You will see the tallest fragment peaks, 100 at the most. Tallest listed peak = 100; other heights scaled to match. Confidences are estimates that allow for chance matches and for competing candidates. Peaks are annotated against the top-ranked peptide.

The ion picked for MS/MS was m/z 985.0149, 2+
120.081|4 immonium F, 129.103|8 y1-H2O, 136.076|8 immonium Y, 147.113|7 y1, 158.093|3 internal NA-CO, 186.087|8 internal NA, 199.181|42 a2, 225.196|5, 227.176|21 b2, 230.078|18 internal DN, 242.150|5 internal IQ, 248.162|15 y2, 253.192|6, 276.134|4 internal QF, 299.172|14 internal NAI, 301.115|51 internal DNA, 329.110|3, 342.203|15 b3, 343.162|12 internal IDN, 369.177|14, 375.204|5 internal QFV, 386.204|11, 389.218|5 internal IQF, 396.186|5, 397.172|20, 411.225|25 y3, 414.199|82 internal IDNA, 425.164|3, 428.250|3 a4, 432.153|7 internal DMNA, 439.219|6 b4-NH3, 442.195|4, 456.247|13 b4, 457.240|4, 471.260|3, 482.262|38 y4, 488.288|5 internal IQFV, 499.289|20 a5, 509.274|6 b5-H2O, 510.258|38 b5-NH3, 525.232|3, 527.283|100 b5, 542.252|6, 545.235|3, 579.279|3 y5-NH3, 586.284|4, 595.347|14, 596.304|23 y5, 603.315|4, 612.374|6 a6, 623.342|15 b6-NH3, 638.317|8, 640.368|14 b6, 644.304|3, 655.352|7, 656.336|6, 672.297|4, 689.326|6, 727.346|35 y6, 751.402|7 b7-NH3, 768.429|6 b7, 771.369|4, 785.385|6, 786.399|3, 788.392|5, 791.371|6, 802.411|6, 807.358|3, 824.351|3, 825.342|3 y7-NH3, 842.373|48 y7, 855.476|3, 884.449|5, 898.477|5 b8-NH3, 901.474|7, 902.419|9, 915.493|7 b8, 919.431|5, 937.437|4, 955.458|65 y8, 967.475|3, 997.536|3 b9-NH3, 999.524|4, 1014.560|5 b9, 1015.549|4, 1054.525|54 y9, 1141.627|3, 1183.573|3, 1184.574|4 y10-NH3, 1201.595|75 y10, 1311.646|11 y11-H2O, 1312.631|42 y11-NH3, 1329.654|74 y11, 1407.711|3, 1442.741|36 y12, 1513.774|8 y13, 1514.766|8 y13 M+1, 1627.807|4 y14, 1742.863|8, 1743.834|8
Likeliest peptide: IIDNAIQFVIDMNAYTK
ID confidence: very strong, 99%
Mods: none | Molecular formula: C89H141N21O27S | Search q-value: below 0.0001 | Protein match: Tungsten-containing formylmethanofuran dehydrogenase 2 subunit B (fwdB, Q6LWL8) | Protein positions: 268-284 | Taxon: Methanococcus maripaludis | Neutral mass: 1968.015 Da

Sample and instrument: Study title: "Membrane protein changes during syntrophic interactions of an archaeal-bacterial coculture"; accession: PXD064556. The study's record names Nitratidesulfovibrio vulgaris str. Hildenborough and Methanococcus maripaludis S2. The sample: treatment: monoculture; material: whole cells; medium: CCMA medium, anaerobic, 37 °C; time: stationary phase. Proteins were digested with trypsin. Run on Orbitrap Exploris 480, fragmented with HCD.